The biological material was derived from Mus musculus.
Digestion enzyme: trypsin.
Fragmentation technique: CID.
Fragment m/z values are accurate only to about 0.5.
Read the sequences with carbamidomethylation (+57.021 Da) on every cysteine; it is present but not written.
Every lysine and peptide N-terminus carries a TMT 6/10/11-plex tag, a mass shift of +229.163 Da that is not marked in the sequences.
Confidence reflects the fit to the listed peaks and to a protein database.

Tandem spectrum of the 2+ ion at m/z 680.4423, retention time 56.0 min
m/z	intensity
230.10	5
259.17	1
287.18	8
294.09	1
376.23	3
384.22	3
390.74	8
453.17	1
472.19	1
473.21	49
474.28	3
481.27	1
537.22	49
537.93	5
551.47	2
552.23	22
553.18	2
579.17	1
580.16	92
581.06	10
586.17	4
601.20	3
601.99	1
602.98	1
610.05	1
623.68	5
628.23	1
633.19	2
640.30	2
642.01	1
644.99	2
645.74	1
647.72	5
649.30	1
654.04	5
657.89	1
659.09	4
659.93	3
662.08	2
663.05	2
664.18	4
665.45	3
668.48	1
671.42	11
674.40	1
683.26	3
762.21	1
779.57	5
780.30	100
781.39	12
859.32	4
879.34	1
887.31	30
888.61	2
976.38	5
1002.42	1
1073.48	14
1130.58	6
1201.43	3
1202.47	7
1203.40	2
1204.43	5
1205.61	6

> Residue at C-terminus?
Lysine, K.

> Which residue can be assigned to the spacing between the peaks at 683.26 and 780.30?
Taking the difference yields 97.04, in agreement with proline (P), residue mass 97.05.

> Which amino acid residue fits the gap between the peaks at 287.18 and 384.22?
gap=97.04; residue=proline (P); residue mass=97.05

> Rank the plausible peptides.
GPPVPPLPK
Estimated probability: 0.99
Other candidates: none

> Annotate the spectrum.
287.18 b1, 376.23 y1, 384.22 b2, 390.74 y5 2+, 473.21 y2, 474.28 y2 isotope, 537.22 y8 2+, 552.23 a4, 580.16 b4, 581.06 b4 isotope, 586.17 y3, 659.09 b5-H2O, 671.42 prec-H2O 2+, 683.26 y4, 780.30 y5, 781.39 y5 isotope, 859.32 a7, 887.31 b7, 976.38 y7, 1073.48 y8

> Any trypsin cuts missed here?
Count: 0.